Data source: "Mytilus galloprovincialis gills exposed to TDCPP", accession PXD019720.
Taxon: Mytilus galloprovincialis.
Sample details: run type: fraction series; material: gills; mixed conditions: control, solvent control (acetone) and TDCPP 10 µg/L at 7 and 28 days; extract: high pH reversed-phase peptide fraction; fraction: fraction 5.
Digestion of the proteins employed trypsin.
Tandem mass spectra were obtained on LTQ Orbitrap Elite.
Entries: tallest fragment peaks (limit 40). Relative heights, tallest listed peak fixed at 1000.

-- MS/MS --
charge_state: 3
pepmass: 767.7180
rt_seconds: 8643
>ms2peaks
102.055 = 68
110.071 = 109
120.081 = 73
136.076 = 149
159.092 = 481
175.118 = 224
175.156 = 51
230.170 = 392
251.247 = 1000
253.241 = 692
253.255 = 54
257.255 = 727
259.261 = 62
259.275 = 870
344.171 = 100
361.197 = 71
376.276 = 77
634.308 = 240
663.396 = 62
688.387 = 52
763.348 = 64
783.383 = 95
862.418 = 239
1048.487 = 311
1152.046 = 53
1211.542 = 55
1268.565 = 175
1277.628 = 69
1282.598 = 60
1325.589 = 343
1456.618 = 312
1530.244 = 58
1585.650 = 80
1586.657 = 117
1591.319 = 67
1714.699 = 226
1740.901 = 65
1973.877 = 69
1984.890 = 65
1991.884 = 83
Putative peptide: (+229.16)-K(+229.16)EEMGGYGEVESWWR (confident)
Elemental formula: C98[13C]8H155N23[15N]2O30S; Explained intensity: 42%; Backbone bonds with an ion: 11 of 14; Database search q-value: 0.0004; Neutral mass: 2300.132 Da; Order taken from the database: G8-E9, S12-W13
Peaks accounted for: 102.055: immonium E; 136.076: immonium Y; 159.092: immonium W; 175.118: y1+; 230.170: whole tag; 344.171: y2-NH3+; 361.197: y2+; 634.308: y4+; 763.348: y5+; 862.418: y6+; 1048.487: y8+; 1211.542: y9+; 1268.565: y10+; 1325.589: y11+; 1456.618: y12+; 1714.699: y14+